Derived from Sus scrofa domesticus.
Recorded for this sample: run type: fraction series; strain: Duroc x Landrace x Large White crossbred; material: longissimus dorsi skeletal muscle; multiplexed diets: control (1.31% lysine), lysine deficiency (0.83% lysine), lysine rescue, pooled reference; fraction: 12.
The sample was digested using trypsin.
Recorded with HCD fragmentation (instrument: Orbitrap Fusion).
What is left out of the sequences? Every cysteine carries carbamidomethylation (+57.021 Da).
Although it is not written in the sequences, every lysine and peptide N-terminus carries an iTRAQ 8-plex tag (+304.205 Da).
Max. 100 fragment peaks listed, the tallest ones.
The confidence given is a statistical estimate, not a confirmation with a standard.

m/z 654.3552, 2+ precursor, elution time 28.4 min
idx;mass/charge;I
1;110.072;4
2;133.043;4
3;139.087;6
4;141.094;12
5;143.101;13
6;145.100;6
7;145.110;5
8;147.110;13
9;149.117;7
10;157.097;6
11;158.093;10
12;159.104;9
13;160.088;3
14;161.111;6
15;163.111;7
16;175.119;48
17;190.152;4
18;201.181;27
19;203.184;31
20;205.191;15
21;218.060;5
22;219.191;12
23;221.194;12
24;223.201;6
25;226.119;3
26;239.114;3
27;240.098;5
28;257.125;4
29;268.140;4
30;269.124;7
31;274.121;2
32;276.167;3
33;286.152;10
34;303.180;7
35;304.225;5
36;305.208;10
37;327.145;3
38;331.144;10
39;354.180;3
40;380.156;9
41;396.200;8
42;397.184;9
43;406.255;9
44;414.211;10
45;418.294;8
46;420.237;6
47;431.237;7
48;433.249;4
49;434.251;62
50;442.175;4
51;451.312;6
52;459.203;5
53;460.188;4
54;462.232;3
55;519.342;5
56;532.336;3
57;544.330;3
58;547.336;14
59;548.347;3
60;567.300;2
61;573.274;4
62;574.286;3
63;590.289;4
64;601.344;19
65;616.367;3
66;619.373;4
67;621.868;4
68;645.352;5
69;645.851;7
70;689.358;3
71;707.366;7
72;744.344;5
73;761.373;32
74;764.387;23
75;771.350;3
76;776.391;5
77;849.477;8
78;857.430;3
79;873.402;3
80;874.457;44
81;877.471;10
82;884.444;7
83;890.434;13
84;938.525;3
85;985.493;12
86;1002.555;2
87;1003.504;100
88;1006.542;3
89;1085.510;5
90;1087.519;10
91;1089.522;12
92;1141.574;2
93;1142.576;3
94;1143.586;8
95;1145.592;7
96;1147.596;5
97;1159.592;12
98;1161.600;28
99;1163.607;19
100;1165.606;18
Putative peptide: EICGIQQR, probability 99%
Chemical formula: C47[13C]7H94N17[15N]O17S
Bonds covered: 7 of 7
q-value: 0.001
Order not shown by the fragments: none
Assignments: 133.043 C(cam) immonium; 158.093 y1-NH3; 175.119 y1; 286.152 y2-NH3; 303.180 y2; 331.144 internal-ICG; 406.255 a1; 414.211 y3-NH3; 431.237 y3; 434.251 b1; 459.203 internal-CGIQ; 519.342 a2; 544.330 y4; 547.336 b2; 601.344 y5; 645.352 parent-H2O^2+; 645.851 parent-NH3^2+; 689.358 b3-H2O; 707.366 b3; 744.344 y6-NH3; 761.373 y6; 764.387 b4; 849.477 a5; 857.430 y7-NH3; 874.457 y7; 877.471 b5